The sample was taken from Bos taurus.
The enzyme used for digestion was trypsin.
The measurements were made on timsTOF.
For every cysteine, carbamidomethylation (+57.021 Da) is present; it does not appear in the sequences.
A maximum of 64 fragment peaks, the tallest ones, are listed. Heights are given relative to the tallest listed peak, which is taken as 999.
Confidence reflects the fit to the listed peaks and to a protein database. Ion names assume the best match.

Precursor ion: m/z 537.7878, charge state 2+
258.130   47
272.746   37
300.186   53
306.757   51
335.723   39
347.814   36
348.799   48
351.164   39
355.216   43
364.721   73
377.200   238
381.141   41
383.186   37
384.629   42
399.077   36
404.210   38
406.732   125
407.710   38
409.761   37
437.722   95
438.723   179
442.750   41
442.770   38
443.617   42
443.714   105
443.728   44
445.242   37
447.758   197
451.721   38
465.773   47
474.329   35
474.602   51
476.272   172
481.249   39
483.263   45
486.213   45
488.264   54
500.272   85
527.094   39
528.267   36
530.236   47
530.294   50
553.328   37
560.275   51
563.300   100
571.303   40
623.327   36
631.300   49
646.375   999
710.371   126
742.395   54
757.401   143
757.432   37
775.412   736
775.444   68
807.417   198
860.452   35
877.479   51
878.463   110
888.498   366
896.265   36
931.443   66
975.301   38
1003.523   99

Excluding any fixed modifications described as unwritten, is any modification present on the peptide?
No modifications to list.

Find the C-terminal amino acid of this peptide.
The residue is lysine (K).

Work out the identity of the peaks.
y3 +TEK = 377.20; y4 +V = 476.27; y6 +GL = 646.38; y7 +E = 775.41; y8 +I = 888.50; y9 +D = 1003.52; b5 = 486.21; y7-H2O = 757.40

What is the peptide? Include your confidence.
ADIEGLVTEK - secure

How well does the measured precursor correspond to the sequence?
theoretical_mz=537.7875; error=+0.6 ppm.

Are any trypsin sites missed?
Missed sites: 0.

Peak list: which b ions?
b5.